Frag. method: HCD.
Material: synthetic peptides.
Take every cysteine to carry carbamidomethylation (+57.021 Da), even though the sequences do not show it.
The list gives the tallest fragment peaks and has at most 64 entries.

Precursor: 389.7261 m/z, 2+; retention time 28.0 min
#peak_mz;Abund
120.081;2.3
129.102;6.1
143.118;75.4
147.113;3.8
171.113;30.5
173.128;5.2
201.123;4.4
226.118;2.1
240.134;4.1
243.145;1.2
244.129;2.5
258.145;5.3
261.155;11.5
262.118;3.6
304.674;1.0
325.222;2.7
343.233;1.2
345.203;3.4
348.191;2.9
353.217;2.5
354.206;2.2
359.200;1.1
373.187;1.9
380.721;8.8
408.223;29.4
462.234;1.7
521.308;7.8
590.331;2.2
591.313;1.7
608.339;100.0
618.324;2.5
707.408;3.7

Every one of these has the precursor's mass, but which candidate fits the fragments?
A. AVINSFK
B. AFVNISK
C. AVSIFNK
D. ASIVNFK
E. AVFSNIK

AVSIFNK, candidate C.

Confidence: confident, 99%
Peak labels: {"608.339": "y5", "143.118": "a2", "171.113": "b2", "408.223": "y3", "261.155": "y2", "380.721": "p-H2O++", "521.308": "y4", "129.102": "y1-H2O", "258.145": "b3", "173.128": "internal-SI-CO", "201.123": "internal-SI", "240.134": "b3-H2O", "147.113": "y1", "707.408": "y6", "262.118": "internal-FN", "345.203": "y6-H2O++", "348.191": "internal-SIF", "353.217": "b4-H2O", "244.129": "y2-NH3", "120.081": "imm. F", "590.331": "y5-H2O", "354.206": "y6++", "591.313": "y5-NH3", "462.234": "internal-SIFN", "243.145": "y2-H2O", "304.674": "y5++"}